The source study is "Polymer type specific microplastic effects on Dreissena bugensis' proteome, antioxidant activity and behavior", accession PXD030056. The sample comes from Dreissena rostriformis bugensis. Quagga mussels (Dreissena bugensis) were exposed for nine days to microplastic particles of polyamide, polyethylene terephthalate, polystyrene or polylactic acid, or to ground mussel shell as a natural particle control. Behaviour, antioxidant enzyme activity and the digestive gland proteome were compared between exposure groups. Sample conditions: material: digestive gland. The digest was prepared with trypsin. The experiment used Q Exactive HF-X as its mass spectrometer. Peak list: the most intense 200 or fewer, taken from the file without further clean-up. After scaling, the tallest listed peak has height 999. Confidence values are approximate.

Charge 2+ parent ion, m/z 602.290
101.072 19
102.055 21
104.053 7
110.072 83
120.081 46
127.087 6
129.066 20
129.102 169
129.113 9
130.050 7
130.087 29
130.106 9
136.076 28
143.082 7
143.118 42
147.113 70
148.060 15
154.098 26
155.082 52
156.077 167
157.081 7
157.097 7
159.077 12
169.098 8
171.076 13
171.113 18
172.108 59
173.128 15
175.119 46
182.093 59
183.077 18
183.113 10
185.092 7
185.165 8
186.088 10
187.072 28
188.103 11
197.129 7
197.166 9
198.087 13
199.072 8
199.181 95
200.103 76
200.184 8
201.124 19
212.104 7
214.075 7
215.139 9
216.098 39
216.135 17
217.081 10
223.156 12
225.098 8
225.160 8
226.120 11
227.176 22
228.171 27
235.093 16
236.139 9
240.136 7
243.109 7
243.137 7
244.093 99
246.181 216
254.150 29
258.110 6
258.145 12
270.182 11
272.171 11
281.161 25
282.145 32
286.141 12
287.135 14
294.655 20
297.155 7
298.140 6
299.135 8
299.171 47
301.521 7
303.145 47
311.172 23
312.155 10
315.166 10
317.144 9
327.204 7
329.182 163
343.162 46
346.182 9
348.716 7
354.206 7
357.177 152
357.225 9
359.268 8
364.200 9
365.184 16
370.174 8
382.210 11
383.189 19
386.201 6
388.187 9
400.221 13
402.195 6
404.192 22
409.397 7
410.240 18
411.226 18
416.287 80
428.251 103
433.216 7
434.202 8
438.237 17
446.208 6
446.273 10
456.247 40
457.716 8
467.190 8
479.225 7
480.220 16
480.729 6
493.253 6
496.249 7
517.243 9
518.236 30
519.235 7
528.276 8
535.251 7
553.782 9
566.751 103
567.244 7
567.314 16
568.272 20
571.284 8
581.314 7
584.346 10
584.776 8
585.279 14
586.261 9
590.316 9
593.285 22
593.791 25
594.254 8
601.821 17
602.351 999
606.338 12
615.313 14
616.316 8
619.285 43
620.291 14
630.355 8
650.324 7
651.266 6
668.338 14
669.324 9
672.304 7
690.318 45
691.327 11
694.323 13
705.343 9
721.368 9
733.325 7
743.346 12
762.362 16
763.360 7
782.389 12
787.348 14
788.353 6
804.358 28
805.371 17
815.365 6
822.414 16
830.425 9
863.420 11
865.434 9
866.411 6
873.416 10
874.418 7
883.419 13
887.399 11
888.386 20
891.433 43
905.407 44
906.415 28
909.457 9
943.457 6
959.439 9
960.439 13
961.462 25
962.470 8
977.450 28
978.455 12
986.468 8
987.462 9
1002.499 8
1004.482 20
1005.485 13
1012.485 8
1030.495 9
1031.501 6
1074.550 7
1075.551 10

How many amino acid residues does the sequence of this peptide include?
Its length is 11 residues.

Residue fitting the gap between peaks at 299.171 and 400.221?
The spacing of 101.050 matches threonine (T), whose residue mass is 101.048.

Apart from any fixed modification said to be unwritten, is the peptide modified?
Negative.

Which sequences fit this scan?
QAVTNATNTFH
Confidence: 99%

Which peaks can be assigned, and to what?
101.072	a1
110.072	imm. H
120.081	imm. F
156.077	y1
157.081	y1+i
172.108	a2
182.093	b2-18
183.077	b2-17
200.103	b2
281.161	b3-18
282.145	b3-17
287.135	int(TNA)
297.155	int(VTN-18)
299.135	int(TNT-18)
299.171	b3
303.145	y2
315.166	int(VTN)
317.144	int(TNT)
382.210	b4-18
383.189	b4-17
386.201	int(AVTN)
400.221	b4
404.192	y3
496.249	b5-18
518.236	y4
519.235	y4+i
568.272	b6-17
593.285	precursor-18^2
593.791	precursor-18^2+i
619.285	y5
620.291	y5+i
668.338	b7-18
669.324	b7-17
672.304	y6-18
690.318	y6
691.327	y6+i
782.389	b8-18
804.358	y7
883.419	b9-18
887.399	y8-18
888.386	y8-17
905.407	y8
906.415	y8+i
986.468	y9-18
987.462	y9-17
1004.482	y9
1005.485	y9+i
1030.495	b10-18
1031.501	b10-18+i